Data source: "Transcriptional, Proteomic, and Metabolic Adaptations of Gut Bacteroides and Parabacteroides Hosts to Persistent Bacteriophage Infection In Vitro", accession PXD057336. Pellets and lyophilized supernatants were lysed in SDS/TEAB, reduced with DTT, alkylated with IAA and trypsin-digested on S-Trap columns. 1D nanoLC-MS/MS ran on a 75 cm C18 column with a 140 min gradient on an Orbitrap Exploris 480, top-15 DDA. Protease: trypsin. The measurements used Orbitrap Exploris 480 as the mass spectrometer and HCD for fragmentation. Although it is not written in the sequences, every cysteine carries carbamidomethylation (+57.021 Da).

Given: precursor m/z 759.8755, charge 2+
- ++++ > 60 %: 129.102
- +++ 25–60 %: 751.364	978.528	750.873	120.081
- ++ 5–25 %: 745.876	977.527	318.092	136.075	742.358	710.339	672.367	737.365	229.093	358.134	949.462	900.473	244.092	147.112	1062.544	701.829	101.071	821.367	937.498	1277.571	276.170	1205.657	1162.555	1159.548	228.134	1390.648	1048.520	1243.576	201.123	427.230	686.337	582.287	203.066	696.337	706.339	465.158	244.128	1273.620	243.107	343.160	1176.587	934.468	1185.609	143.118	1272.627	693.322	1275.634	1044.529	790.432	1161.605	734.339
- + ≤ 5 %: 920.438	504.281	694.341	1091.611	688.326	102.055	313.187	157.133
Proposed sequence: DKIFDSYFQVEK
Certainty: 98%
Calculated monoisotopic mass: 1517.7402 Da
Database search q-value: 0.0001
Source protein: histidine kinase (BT_3097, Q8A358)
Residues: 990-1001
Protein's organism: Bacteroides thetaiotaomicron
Order taken from the database: D1-K2, D5-S6, Y7-E11
Peak assignments: 129.10 [y1-H2O+], 751.36 [precursor-NH3++], 750.87 [precursor-H2O++], 120.08 [imm F], 136.08 [imm Y], 147.11 [y1+], 101.07 [imm Q], 1162.56 [y9+], 706.34 [b6+], 244.13 [b2+], 1275.63 [y10+], 504.28 [b4+], 688.33 [b6-H2O+], 102.06 [imm E]